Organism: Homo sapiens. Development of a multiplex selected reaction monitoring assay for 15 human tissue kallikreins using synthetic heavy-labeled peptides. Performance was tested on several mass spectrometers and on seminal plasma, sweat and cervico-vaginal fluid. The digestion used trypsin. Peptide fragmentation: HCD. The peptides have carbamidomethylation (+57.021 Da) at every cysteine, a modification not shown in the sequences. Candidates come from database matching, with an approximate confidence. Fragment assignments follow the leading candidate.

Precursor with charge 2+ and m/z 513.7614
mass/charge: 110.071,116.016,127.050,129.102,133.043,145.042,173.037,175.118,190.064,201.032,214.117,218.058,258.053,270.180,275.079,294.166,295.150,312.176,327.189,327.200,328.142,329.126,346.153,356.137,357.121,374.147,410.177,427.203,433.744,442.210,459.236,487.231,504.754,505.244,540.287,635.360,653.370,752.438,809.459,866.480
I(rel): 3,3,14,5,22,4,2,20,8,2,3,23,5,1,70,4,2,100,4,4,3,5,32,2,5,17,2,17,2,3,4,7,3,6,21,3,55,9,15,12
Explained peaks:
Imm-H: 110.071
a1: 133.043
y1: 175.118
a2: 190.064
internal GGV: 214.117
b2: 218.058
internal GVL: 270.180
b3: 275.079
y2-H2O: 294.166
y2-NH3: 295.150
y2: 312.176
y5++: 327.189
internal GGVL: 327.200
a4: 346.153
b4-H2O: 356.137
b4: 374.147
y3-NH3: 410.177
y3: 427.203
y8++: 433.744
a5: 459.236
b5: 487.231
precursor-H2O++: 504.754
precursor-NH3++: 505.244
y4: 540.287
y5-H2O: 635.360
y5: 653.370
y6: 752.438
y7: 809.459
y8: 866.480
Sequences that fit:
1) CGGVLIDHR | 99%
Precursor mass error: +0.6 ppm | Share of listed intensity explained: 90% | Backbone bonds with an ion: 8 of 8 | Protein match: Kallikrein-12 (KLK12, Q9UKR0) | Residues: 47-55 | Protein's organism: Homo sapiens | Residues the ladder does not order: none